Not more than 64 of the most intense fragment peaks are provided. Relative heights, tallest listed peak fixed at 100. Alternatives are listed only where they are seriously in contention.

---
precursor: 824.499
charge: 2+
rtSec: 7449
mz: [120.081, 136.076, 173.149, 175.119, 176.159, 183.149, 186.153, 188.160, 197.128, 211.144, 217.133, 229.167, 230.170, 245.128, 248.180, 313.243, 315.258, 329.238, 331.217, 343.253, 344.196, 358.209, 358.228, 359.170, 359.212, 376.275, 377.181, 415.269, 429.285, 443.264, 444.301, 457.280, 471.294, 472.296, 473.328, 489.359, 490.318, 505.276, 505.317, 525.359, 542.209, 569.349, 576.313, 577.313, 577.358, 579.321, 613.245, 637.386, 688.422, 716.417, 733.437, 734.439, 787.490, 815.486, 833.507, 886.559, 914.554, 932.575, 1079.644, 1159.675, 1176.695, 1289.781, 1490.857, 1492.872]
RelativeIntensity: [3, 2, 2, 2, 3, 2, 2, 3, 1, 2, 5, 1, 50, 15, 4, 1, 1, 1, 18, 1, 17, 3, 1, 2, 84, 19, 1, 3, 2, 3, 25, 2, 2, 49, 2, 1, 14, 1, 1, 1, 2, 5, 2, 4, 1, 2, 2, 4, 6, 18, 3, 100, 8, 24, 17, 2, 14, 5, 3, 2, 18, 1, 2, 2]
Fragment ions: 120.081 (imm F), 183.149 (int(IP-CO)), 197.128 (int(VP)), 211.144 (int(IP)), 217.133 (int(PF-CO)), 230.170 (cleaved tag), 245.128 (int(PF)), 331.217 (a1), 344.196 (int(PFV)), 359.170 (int(PFN)), 359.212 (b1), 376.275 (y1), 443.264 (int(PFVV)), 444.301 (a2), 457.280 (int(IPFV)), 472.296 (b2), 490.318 (y2), 569.349 (b3), 637.386 (y3), 688.422 (a4), 716.417 (b4), 734.439 (y4), 787.490 (a5), 815.486 (b5), 833.507 (y5), 886.559 (a6), 914.554 (b6), 932.575 (y6), 1079.644 (y7), 1159.675 (y8-NH3), 1176.695 (y8), 1289.781 (y9)
Likeliest peptide: [TMT6plex]-EIPFVVPFNK[TMT6plex] (99%)
Modifications: a TMT 6/10/11-plex tag on the N-terminus and a TMT 6/10/11-plex tag on K10 | Chemical formula: C75[13C]8H128N14[15N]2O18 | Monoisotopic mass: 1646.9802 Da | Share of listed intensity explained: 90% | Bonds covered: 9 of 9 | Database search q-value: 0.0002 | From protein: Ubiquitin-protein ligase E3C (Dmel\CG3356, Q9W196) | Residues: 726-735 | Species: Drosophila melanogaster | Precursor neutral mass: 1646.983 Da

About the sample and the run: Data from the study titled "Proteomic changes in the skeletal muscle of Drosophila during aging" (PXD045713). Sample from Drosophila melanogaster. Enzyme used for proteolysis: trypsin. Which instrument and fragmentation? Orbitrap Fusion and HCD.